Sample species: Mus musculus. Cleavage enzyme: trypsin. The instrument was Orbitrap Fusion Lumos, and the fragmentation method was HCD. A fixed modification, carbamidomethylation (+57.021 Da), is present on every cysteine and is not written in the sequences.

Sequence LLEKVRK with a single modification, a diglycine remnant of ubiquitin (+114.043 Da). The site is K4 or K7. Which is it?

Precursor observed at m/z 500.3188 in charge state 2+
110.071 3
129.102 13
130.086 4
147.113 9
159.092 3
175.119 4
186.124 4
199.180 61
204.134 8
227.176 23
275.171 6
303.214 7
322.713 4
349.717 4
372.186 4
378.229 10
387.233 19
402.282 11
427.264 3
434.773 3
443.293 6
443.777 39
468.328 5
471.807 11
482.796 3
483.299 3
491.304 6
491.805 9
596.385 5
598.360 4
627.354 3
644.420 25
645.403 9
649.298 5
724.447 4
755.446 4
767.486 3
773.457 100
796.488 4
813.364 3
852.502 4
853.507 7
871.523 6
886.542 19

Site: K4. Peptide: LLEK(+114.04)VRK. K4, not K7, is consistent with y1+ at 147.113, y2+ at 303.214 and y3+ at 402.282.

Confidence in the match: very high, 99%
Labelled peaks:
* 129.10 = y1-H2O+
* 130.09 = y1-NH3+
* 147.11 = y1+
* 199.18 = a2+
* 227.18 = b2+
* 303.21 = y2+
* 322.71 = y4++
* 372.19 = int(EK(+114.04))
* 378.23 = y5-H2O++
* 387.23 = y5++
* 402.28 = y3+
* 427.26 = b6++
* 434.77 = y6-H2O++
* 443.78 = y6++
* 491.81 = prec-NH3++
* 598.36 = b4+
* 627.35 = int(EK(+114.04)VR)
* 644.42 = y4+
* 755.45 = y5-H2O+
* 773.46 = y5+
* 886.54 = y6+
Another precursor seems to contribute: RLVVQQAGK (2+, m/z 499.81): y2+ 204.13, y3+ 275.17, b4+ 468.33, b5+ 596.39, b6+ 724.45, b8+ 852.50